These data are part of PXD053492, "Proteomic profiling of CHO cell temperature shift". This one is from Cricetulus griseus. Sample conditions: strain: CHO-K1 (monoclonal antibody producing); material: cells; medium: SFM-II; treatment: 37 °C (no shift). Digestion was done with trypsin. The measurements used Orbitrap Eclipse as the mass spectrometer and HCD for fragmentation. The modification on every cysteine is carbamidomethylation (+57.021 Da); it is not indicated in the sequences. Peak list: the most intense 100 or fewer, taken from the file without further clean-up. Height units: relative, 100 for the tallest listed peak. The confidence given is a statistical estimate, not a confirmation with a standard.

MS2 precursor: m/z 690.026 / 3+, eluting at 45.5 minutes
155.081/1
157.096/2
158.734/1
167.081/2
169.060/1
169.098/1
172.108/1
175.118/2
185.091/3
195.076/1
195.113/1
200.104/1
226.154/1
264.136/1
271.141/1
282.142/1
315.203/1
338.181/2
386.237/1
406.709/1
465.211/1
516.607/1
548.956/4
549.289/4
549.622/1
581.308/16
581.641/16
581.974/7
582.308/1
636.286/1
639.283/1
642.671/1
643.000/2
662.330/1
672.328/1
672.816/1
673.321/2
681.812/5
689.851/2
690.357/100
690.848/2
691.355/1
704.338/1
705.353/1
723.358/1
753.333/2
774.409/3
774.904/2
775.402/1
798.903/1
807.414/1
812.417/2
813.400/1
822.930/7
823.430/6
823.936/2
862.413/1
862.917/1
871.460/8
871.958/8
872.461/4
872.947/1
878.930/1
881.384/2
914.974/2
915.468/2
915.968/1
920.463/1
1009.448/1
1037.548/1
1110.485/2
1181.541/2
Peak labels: {"315.203": "y3", "386.237": "y4", "812.417": "y8", "406.709": "y8(2+)", "1037.548": "y10", "774.409": "y16(2+)", "822.930": "y17(2+)", "871.460": "y18(2+)", "914.974": "y19(2+)", "642.671": "y20(3+)", "581.308": "y12-H2O(2+)", "157.096": "PS-CO internal", "167.081": "PS-H2O internal", "169.098": "AP internal", "185.091": "PS internal", "195.113": "PP internal", "226.154": "PK internal", "264.136": "PSP-H2O internal", "282.142": "PSP internal", "643.000": "y20(3+)+i", "774.904": "y16(2+)+i", "775.402": "y16(2+)+2i", "823.430": "y17(2+)+i", "823.936": "y17(2+)+2i", "871.958": "y18(2+)+i", "872.461": "y18(2+)+2i", "915.468": "y19(2+)+i", "915.968": "y19(2+)+2i"}
Ranked matches: {"AAPSPPPAEAAAPKPEAEAPAK": "90%"}
Elemental formula: C92H146N24O30
Monoisotopic mass: 2067.0637 Da
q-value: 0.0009
Neutral mass: 2067.056 Da
Order not shown by the fragments: P7-A12, P13-K14, P15-E18, P20-K22